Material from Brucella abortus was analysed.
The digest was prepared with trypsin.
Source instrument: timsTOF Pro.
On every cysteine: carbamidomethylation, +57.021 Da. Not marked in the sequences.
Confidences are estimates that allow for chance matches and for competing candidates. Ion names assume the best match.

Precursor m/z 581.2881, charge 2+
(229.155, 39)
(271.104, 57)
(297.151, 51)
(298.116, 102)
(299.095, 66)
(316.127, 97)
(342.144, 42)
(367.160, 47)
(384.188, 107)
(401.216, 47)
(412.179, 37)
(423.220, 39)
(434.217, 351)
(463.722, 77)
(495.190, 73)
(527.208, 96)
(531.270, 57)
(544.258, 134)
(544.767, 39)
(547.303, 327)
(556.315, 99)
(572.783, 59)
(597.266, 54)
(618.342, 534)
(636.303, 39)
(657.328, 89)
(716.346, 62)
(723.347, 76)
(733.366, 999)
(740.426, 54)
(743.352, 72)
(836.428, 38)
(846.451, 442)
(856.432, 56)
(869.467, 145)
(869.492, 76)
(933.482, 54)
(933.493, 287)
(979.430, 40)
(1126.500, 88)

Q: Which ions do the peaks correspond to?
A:
434.22 y3 +MQR
547.30 y4 +I
618.34 y5 +A
733.37 y6 +D
846.45 y7 +L
316.13 b4
716.35 y6-NH3
544.26 y10-NH3 2+
298.12 b4-H2O
299.10 b4-NH3
412.18 b5-NH3
527.21 b6-NH3
597.27 b7-H2O
572.78 p-NH3 2+

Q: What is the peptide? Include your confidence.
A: GGSNLDAIMQR
P(correct): 0.99
Alternative assignments: none in contention

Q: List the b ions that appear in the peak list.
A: b4.

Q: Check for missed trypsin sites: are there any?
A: There are none.

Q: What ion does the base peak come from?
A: m/z 733.366 is identified as y6, representing the last 6 residues (DAIMQR), charge 1+.

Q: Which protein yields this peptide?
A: 3,4-dihydroxy-2-butanone 4-phosphate synthase (ribB, Q2YMF7), residues 268 to 278.